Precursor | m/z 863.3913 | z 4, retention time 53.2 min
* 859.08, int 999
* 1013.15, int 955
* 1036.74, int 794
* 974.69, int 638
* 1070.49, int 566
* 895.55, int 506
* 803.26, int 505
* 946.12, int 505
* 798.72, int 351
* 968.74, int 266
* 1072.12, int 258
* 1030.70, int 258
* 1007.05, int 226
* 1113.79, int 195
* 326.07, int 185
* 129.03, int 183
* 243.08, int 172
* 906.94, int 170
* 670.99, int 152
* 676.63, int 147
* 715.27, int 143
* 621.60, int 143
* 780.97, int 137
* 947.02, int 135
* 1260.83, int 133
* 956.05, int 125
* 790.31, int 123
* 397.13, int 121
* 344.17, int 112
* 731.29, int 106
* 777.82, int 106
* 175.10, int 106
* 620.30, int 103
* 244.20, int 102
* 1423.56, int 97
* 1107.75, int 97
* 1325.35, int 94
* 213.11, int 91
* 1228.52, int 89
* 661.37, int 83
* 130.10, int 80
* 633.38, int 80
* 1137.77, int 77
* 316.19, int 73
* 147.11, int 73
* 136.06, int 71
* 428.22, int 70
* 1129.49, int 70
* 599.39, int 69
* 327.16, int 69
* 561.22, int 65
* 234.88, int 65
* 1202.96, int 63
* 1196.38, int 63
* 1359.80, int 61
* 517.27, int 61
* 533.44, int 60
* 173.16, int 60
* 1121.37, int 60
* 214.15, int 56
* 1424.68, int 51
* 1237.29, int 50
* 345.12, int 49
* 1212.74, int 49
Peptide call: (+42.01)-AETADGSKEDMMDHTSQQVRDDVEISSTAVR [99%]
Mods: acetylation on the N-terminus
Error: +1.4 ppm
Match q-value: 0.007
Precursor neutral mass: 3449.536 Da
What each peak is:
173.16	y3²⁺
175.10	y1
243.08	b2
316.19	a3
326.07	b3-H2O
344.17	b3
397.13	b4-H2O
428.22	y4-H2O
533.44	y5
620.30	y6
715.27	y19³⁺ or y7-H2O
780.97	b14²⁺
859.08	parent-H2O⁴⁺
895.55	y16²⁺
906.94	b24³⁺
946.12	y17²⁺
974.69	y26³⁺
1013.15	y27³⁺
1036.74	y28³⁺
1070.49	y29³⁺
1072.12	y19²⁺
1137.77	y20²⁺
1202.96	y21²⁺
1260.83	y22²⁺
1325.35	y23²⁺
1359.80	b24²⁺
1423.56	b13
1424.68	b13 13C

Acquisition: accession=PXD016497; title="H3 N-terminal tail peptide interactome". This sample is of Xenopus laevis origin. Sample conditions: material: egg extract; extract: biotinylated H3.3 N-terminal tail peptide pull-down, streptavidin beads. Cleaved with trypsin. Spectra from Orbitrap Fusion, fragmentation method HCD. Low-resolution MS/MS; allow 0.5 m/z on fragment masses.